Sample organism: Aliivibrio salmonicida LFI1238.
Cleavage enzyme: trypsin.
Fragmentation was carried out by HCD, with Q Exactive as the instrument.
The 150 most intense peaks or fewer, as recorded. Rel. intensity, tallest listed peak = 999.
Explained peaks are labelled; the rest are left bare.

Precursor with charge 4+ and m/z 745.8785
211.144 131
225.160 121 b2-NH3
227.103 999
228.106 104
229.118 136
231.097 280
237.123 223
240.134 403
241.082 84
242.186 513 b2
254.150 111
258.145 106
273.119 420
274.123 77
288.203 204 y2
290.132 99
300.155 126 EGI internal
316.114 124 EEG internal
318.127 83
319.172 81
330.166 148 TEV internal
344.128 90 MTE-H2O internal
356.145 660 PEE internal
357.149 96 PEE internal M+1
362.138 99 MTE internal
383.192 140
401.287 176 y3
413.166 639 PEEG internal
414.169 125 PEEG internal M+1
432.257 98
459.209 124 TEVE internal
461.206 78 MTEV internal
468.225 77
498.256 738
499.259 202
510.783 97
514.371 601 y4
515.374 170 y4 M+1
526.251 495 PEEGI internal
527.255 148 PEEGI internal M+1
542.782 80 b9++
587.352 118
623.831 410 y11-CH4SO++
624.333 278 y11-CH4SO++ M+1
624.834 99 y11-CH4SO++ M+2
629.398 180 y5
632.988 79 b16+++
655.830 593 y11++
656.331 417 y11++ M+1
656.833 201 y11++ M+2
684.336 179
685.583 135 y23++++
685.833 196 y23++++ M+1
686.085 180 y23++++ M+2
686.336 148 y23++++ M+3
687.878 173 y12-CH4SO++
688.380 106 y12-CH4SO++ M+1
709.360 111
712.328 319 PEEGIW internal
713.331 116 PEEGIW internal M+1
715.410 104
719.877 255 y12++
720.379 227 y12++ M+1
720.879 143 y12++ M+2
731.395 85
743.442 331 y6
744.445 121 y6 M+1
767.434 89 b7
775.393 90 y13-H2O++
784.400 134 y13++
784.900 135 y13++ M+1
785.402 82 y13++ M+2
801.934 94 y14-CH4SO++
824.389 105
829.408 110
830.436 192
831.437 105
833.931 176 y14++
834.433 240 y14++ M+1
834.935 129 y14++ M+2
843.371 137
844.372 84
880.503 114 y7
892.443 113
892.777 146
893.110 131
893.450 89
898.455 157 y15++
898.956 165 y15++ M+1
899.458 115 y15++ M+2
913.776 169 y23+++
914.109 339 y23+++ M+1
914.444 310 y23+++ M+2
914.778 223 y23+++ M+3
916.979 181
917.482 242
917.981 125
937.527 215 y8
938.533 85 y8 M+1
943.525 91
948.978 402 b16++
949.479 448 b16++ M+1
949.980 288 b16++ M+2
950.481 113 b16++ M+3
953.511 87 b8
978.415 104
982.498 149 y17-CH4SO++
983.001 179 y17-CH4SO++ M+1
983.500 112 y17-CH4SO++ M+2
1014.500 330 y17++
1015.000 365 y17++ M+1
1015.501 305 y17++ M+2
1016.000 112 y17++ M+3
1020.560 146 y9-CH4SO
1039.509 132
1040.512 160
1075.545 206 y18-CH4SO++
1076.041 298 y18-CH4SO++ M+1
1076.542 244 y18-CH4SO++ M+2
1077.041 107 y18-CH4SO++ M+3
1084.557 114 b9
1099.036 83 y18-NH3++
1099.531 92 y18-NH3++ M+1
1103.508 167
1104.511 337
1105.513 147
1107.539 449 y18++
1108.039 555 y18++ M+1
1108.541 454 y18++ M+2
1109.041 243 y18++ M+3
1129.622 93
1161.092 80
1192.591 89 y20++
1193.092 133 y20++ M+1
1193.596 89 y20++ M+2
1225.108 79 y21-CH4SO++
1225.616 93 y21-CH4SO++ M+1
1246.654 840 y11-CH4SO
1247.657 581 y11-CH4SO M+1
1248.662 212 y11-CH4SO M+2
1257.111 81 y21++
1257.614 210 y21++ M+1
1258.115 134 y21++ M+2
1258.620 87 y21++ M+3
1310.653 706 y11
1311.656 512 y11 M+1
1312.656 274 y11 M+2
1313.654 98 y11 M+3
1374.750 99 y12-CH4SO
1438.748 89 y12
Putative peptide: LKPEEGIWMTEVEKPEM(ox)GHNDILIR
How sure: 0.99
PTMs: oxidation on M17
Calculated monoisotopic mass: 2979.4834 Da
Precursor mass error: +0.5 ppm
Share of listed intensity explained: 73%
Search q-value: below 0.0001
Protein match: L-threonine 3-dehydrogenase (tdh, B6ESA4)
Precursor neutral mass: 2979.485 Da
Order taken from the database: L1-K2, P3-E4, G6-I7, P15-E16, I24-R25